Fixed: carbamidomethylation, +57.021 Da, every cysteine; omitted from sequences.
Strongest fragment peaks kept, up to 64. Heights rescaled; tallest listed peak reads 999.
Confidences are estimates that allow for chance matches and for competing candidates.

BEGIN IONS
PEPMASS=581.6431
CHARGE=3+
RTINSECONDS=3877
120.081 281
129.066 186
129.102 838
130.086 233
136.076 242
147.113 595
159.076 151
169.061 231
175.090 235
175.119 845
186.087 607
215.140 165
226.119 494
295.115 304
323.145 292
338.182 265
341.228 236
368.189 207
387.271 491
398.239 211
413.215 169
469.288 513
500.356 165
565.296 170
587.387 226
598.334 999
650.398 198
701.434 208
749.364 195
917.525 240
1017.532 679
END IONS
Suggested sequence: RLAQEQGGSDNSLLVR (99%)
Theoretical neutral mass: 1741.9071 Da; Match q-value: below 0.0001; Protein match: Vacuolar protein sorting-associated protein 51 homolog (Vps51, Q3UVL4); Protein positions: 355-370; Organism: Mus musculus; Precursor neutral mass: 1741.907 Da; Order not shown by the fragments: R1-A3, G7-D10, L14-V15
Fragment annotation:
  175.119 y1
  186.087 internal QG
  341.228 b3
  387.271 y3
  469.288 b4
  500.356 y4
  587.387 y5
  598.334 b5
  701.434 y6
  1017.532 y10

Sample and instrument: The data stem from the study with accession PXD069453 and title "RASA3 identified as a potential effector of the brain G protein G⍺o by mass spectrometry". Sample origin: Mus musculus. The sample: material: whole brain lysate immunoprecipitate; treatment: control IgG IP; extract: gel plug in-gel tryptic digest. Digested with trypsin. Which instrument? Q Exactive Plus.